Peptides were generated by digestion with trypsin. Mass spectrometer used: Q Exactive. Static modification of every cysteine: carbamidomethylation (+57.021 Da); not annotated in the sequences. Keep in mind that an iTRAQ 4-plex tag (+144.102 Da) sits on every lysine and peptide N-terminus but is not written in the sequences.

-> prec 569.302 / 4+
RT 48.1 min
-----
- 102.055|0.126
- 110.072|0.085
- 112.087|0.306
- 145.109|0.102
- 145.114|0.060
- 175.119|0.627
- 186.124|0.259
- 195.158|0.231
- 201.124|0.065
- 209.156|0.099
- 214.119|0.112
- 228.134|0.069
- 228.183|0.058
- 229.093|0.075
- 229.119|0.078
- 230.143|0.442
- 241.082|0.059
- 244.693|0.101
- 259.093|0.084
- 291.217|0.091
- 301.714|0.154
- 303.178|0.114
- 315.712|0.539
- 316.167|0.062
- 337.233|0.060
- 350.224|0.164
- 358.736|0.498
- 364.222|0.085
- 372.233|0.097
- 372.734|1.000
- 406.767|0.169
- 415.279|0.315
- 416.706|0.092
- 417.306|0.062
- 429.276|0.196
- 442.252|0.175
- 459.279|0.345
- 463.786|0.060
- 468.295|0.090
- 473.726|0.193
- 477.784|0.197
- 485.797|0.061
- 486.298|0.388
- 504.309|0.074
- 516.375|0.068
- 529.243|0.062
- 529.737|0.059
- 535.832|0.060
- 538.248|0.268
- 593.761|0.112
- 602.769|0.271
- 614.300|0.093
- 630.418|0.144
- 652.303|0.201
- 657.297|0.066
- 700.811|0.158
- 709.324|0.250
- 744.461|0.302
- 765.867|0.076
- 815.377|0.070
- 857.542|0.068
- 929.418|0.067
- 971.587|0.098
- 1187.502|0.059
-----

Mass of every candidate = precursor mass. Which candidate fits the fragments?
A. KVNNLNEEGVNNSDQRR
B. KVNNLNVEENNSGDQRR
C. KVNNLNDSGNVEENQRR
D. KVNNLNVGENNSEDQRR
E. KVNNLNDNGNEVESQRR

Choose B, KVNNLNVEENNSGDQRR.

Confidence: near certain, 99%
Peak assignments: {"102.055": "immonium E", "112.087": "immonium R-NH3", "145.109": "whole tag", "175.119": "y1", "186.124": "int VN-CO", "201.124": "int VE-CO", "209.156": "b1²⁺", "214.119": "int VN", "228.134": "int NL", "229.093": "int NN", "229.119": "int VE", "230.143": "y3²⁺", "241.082": "int EE-H2O", "259.093": "int EE", "315.712": "b3²⁺", "316.167": "y5²⁺", "364.222": "b4-NH3²⁺", "372.734": "b4²⁺", "416.706": "y7²⁺", "417.306": "b1", "429.276": "b5²⁺", "442.252": "y3-NH3", "459.279": "y3", "473.726": "y8²⁺", "477.784": "b6-NH3²⁺", "486.298": "b6²⁺", "516.375": "b2", "529.243": "y9-H2O²⁺", "529.737": "y9-NH3²⁺", "535.832": "b7²⁺", "538.248": "y9²⁺", "593.761": "y10-H2O²⁺", "602.769": "y10²⁺", "614.300": "y5-NH3", "630.418": "b3", "652.303": "y11²⁺", "700.811": "y12-NH3²⁺", "709.324": "y12²⁺", "744.461": "b4", "765.867": "y13²⁺", "815.377": "y7-NH3", "857.542": "b5", "929.418": "y8-NH3", "971.587": "b6", "1187.502": "y10-NH3"}